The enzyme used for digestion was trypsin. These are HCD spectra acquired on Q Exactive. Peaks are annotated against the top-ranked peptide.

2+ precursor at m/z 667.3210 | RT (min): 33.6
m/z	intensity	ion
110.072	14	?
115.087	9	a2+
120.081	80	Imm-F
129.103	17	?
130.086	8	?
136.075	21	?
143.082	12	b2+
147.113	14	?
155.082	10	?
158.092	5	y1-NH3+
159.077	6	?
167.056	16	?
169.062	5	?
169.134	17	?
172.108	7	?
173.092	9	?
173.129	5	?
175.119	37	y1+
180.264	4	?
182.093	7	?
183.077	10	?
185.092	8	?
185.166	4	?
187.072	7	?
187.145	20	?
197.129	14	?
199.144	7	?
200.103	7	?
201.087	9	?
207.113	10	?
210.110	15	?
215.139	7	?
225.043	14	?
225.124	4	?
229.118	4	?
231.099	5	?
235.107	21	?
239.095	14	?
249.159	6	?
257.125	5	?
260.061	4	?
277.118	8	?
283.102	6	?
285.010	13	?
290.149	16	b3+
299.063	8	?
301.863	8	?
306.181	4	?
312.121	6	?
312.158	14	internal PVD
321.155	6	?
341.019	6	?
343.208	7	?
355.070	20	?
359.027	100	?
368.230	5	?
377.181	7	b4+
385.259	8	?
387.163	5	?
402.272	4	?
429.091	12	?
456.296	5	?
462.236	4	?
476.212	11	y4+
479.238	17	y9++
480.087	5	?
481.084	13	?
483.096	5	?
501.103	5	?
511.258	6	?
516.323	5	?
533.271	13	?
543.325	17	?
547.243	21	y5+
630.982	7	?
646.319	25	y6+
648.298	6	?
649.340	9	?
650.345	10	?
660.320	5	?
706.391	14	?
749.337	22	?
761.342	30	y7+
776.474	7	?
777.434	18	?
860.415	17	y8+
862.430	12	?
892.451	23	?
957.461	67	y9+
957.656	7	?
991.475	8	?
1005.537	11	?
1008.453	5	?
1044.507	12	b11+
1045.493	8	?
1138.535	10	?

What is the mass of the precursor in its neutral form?
The calculation (m/z − 1.00728) × 2 returns 1332.627 Da.

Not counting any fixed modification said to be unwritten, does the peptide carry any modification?
No modifications to list.

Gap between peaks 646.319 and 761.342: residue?
Taking the difference yields 115.023, in agreement with aspartate (D), residue mass 115.027.

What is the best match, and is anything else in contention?
AAFSPVDVAGEDR
Confidence: 99%
Alternatives: -

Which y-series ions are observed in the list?
y1, y4, y5, y6, y7, y8 and y9.